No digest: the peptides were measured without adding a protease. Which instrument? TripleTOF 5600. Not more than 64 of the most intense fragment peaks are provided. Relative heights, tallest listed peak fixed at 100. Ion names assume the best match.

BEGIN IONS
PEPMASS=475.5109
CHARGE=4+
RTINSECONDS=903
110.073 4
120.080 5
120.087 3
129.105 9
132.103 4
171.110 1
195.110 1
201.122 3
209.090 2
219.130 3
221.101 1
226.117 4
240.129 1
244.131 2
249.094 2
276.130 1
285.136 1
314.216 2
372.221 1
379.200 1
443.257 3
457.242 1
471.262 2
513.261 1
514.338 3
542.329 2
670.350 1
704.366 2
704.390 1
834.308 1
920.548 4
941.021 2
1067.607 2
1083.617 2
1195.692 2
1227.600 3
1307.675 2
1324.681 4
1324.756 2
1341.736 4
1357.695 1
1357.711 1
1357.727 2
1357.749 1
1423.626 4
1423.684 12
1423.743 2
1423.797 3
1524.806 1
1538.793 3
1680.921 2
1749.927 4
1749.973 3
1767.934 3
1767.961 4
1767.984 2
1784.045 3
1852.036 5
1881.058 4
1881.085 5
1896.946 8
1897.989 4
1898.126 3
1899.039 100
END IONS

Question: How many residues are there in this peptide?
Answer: The peptide is 16 residues long.

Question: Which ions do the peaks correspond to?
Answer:
y1: 132.103
y2: 219.130
y6: 704.390
y11: 1357.711
b2: 244.131
b3: 372.221
b4: 443.257
b5: 542.329
b8: 920.548
b9: 1067.607
b11: 1324.681
b14: 1680.921
b15: 1767.934
y2-H2O: 201.122
y10-NH3: 1227.600
y11-H2O 2+: 670.350
b2-H2O: 226.117
b11-NH3: 1307.675
b15-H2O: 1749.927
a5: 514.338
precursor-NH3 4+: 471.262
precursor: 1899.039
H immonium: 110.073
F immonium: 120.080

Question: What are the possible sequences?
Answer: DKKAVIQHFQEKVESL 0.99

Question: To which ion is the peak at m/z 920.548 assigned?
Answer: The peak at m/z 920.548 is the ion b8, which here means the first 8 residues (DKKAVIQH), charge 1+.

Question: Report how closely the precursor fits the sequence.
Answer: The calculated value is m/z 475.5138, and the resulting error is -6.1 ppm.

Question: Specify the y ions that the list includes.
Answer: y1, y2, y6 and y11.

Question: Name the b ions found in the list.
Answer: b2, b3, b4, b5, b8, b9, b11, b14 and b15.